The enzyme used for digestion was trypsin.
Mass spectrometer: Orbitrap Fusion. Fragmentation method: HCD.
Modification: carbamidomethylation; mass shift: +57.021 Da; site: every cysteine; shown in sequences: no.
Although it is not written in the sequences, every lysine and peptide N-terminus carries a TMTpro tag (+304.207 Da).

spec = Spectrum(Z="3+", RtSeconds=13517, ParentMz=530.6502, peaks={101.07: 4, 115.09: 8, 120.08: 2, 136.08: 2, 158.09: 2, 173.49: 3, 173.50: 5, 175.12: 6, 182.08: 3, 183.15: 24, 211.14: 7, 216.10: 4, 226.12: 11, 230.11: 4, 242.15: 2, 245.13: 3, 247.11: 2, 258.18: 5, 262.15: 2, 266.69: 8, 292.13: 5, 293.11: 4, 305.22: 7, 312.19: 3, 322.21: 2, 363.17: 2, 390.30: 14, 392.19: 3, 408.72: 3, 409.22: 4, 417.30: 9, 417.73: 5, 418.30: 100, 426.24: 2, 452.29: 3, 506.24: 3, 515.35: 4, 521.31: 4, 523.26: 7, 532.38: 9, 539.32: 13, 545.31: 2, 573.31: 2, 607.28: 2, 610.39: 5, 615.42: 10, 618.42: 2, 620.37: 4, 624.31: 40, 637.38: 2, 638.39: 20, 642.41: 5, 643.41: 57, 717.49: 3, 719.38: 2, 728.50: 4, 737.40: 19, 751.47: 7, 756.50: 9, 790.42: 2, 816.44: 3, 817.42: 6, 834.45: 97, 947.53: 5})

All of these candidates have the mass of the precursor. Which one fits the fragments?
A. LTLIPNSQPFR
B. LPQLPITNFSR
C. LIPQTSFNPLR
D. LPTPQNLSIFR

B - LPQLPITNFSR.

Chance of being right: 0.99
Peak identities: 101.07 -> Q immonium, 120.08 -> F immonium, 158.09 -> y1-NH3, 175.12 -> y1, 183.15 -> internal LP-CO, 211.14 -> internal LP, 216.10 -> internal TN, 226.12 -> internal PQ, 242.15 -> internal QL, 245.13 -> y2-NH3, 262.15 -> y2, 305.22 -> cleaved tag, 312.19 -> internal PIT, 363.17 -> internal TNF, 390.30 -> a1, 392.19 -> y3-NH3, 408.72 -> y7-H2O++, 409.22 -> y3, 417.73 -> y7++, 418.30 -> b1, 426.24 -> internal PITN, 452.29 -> internal QLPI, 506.24 -> y4-NH3, 515.35 -> b2, 523.26 -> y4, 573.31 -> internal PITNF, 607.28 -> y5-NH3, 615.42 -> a3, 624.31 -> y5, 643.41 -> b3, 719.38 -> y6-H2O, 728.50 -> a4, 737.40 -> y6, 756.50 -> b4, 816.44 -> y7-H2O, 817.42 -> y7-NH3, 834.45 -> y7, 947.53 -> y8